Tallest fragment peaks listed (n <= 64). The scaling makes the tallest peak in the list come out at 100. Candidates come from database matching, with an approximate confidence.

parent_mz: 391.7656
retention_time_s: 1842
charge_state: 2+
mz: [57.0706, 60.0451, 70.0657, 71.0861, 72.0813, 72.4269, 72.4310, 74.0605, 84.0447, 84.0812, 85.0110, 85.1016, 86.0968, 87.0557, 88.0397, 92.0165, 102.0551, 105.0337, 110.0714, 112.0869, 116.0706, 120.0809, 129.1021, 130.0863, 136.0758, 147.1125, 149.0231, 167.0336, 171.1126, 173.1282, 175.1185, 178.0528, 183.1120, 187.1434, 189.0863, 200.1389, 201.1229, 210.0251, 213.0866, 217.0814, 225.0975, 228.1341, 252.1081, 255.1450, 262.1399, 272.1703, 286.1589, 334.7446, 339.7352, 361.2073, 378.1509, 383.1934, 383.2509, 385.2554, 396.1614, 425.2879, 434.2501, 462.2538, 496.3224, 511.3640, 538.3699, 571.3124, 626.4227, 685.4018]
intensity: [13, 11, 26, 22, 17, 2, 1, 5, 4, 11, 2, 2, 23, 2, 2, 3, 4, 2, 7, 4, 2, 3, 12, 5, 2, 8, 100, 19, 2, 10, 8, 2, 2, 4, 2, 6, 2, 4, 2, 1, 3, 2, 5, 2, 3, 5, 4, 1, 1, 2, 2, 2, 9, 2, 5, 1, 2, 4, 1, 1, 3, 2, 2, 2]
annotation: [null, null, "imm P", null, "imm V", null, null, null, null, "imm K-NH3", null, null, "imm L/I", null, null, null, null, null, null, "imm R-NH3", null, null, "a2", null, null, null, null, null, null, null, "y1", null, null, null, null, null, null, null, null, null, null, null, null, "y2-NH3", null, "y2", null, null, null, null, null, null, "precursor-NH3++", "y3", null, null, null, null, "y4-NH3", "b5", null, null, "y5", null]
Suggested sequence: VGIKIPR
Chance of being right: 45%
Not ruled out: VGLKLPR [45%]
The I/L forms fit the peaks equally well.
Measured neutral mass: 781.517 Da

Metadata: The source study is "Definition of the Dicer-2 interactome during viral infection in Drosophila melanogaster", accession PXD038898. Species sampled: Drosophila melanogaster. The study maps in vivo protein partners of Dicer-2 in adult fruit flies by anti-GFP immunoprecipitation and mass spectrometry. Dicer-2 null flies complemented with wild-type, helicase-mutant or RNase III-mutant GFP::Dicer-2 were compared with control lines (wild-type and GFP-expressing) after mock (TRIS) or Drosophila C virus injection, in triplicate. Whole flies lysed, anti-GFP immunoprecipitation (uMACS), methanol/ammonium acetate precipitation, reduction-alkylation, trypsin digestion; nanoLC C18 reversed-phase, Q Exactive Plus, positive mode DDA, HCD; spectral counting. Conditions of this sample: material: whole adult flies; extract: anti-GFP immunoprecipitate. Proteolysis: trypsin.